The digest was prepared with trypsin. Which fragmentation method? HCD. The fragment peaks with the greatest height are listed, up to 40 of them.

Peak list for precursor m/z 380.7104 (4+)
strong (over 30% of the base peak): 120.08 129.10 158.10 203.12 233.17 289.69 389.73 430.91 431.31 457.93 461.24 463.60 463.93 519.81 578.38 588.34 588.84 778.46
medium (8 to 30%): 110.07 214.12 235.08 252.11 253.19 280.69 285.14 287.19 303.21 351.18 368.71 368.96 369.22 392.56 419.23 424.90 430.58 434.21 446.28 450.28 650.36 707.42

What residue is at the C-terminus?
Lysine [K].

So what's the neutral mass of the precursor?
That works out to 1518.812 Da: (m/z − 1.00728) × 4.

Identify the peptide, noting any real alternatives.
MVNHFIAEFKRK
Probability: 0.99

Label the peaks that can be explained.
imm(H) (110.07) | imm(F) (120.08) | y1-H2O (129.10) | a2 (203.12) | int VN (214.12) | int NH (252.11) | int HF (285.14) | y4++ (289.69) | y2 (303.21) | int VNH (351.18) | y6++ (389.73) | y9+++ (392.56) | y10+++ (430.58) | y10+++ 13C (430.91) | y3 (431.31) | y7++ (446.28) | int FIAE (461.24) | y11+++ (463.60) | y11+++ 13C (463.93) | y8++ (519.81) | y4 (578.38) | y9++ (588.34) | y9++ 13C (588.84) | y5 (707.42) | y6 (778.46)

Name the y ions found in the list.
y2, y3, y4, y5, y6, y7, y8, y9, y10 and y11.

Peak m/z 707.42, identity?
It is y5 at m/z 707.42: the last 5 residues (EFKRK), charge 1+.